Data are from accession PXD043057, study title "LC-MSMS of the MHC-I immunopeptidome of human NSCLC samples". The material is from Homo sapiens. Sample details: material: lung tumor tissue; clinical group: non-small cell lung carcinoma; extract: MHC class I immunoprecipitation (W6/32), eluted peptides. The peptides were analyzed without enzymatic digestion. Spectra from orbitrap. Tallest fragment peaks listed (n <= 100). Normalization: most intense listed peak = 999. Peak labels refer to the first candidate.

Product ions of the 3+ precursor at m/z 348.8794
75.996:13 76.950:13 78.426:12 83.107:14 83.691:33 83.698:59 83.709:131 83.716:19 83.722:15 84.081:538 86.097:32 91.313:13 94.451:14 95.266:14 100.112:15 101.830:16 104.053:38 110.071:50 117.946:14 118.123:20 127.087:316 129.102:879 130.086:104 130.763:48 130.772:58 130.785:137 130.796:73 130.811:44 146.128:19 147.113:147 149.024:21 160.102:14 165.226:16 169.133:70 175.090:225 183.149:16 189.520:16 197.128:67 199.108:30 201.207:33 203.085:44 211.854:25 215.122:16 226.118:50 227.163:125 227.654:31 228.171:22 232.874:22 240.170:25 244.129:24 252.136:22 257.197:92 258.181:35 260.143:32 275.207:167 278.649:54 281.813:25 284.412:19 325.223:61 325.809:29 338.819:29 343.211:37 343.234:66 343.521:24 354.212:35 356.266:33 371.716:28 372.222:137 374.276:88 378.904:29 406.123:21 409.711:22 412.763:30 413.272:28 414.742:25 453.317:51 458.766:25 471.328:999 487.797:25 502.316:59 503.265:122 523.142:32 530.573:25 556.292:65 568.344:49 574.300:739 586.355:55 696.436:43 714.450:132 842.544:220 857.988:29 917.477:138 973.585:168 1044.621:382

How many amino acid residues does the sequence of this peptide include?
Its length is 9 residues.

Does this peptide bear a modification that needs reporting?
No modification to report.

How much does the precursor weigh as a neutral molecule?
The expression (m/z − 1.00728) × 3 evaluates to 1043.616 Da.

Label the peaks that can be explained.
147.113 y1 +K, 275.207 y2 +K, 374.276 y3 +V, 471.328 y4 +P, 586.355 y5 +D, 714.450 y6 +K, 842.544 y7 +K, 973.585 y8 +M, 203.085 b2 +AM, 574.300 b5 +KKD, 129.102 y1-H2O, 130.086 y1-NH3, 257.197 y2-H2O, 258.181 y2-NH3, 356.266 y3-H2O, 453.317 y4-H2O, 227.654 y4-NH3^2, 568.344 y5-H2O, 696.436 y6-H2O, 556.292 b5-H2O, 278.649 b5-H2O^2, 175.090 a2, 1044.621 precursor, 169.133 int. PV-CO, 197.128 int. PV, 228.171 int. VK, 244.129 int. KD, 260.143 int. MK, 325.223 int. PVK, 372.222 int. KKD, 503.265 int. MKKD, 84.081 imm. K-NH3, 104.053 imm. M

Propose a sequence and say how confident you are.
AMKKDPVKK 0.99